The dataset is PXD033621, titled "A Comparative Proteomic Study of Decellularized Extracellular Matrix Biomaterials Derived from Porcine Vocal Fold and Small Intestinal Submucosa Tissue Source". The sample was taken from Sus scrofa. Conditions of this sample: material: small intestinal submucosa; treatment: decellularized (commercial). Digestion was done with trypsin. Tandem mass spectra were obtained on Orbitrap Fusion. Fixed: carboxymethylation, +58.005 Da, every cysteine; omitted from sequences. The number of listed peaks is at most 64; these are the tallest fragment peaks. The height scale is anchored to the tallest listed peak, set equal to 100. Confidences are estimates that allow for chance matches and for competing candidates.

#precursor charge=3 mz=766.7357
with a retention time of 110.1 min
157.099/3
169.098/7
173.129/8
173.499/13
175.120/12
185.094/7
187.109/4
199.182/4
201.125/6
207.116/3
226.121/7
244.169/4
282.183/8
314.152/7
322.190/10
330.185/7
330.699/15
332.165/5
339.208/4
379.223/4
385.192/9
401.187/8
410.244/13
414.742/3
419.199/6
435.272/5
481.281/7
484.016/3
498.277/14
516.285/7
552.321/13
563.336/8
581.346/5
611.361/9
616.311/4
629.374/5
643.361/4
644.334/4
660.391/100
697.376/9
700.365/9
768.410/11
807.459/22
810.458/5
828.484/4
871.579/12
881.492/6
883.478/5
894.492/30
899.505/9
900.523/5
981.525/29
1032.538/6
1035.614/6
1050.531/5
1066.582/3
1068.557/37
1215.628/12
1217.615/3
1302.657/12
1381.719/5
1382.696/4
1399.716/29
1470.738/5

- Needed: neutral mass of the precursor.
  Taking the proton mass 1.00728 off the m/z and then multiplying by 3 gives 2297.185 Da.

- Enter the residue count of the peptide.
  Length: 21 residues.

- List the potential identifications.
  ISFPAIQAAPSFSSSFPQIFR
Probability correct: 0.99

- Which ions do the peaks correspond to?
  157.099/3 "int. PS-CO"
169.098/7 "int. PA"
173.129/8 "a2+"
173.499/13 "?"
175.120/12 "y1+"
185.094/7 "int. PS"
187.109/4 "?"
199.182/4 "?"
201.125/6 "b2+"
207.116/3 "?"
226.121/7 "int. PQ"
244.169/4 "?"
282.183/8 "int. PAI"
314.152/7 "int. SFP-H2O"
322.190/10 "y2+"
330.185/7 "b3-H2O+"
330.699/15 "y5++"
332.165/5 "int. SFP"
339.208/4 "int. PQI"
379.223/4 "?"
385.192/9 "?"
401.187/8 "?"
410.244/13 "int. PAIQ"
414.742/3 "?"
419.199/6 "int. PSFS"
435.272/5 "y3+"
481.281/7 "int. PAIQA"
484.016/3 "?"
498.277/14 "b5-H2O+"
516.285/7 "b5+"
552.321/13 "int. PAIQAA"
563.336/8 "y4+"
581.346/5 "?"
611.361/9 "b6-H2O+"
616.311/4 "?"
629.374/5 "b6+"
643.361/4 "y5-NH3+"
644.334/4 "?"
660.391/100 "y5+"
697.376/9 "?"
700.365/9 "y12++"
768.410/11 "?"
807.459/22 "y6+"
810.458/5 "b8-H2O+"
828.484/4 "?"
871.579/12 "?"
881.492/6 "b9-H2O+"
883.478/5 "?"
894.492/30 "y7+"
899.505/9 "b9+"
900.523/5 "?"
981.525/29 "y8+"
1032.538/6 "?"
1035.614/6 "?"
1050.531/5 "?"
1066.582/3 "?"
1068.557/37 "y9+"
1215.628/12 "y10+"
1217.615/3 "?"
1302.657/12 "y11+"
1381.719/5 "y12-H2O+"
1382.696/4 "y12-NH3+"
1399.716/29 "y12+"
1470.738/5 "y13+"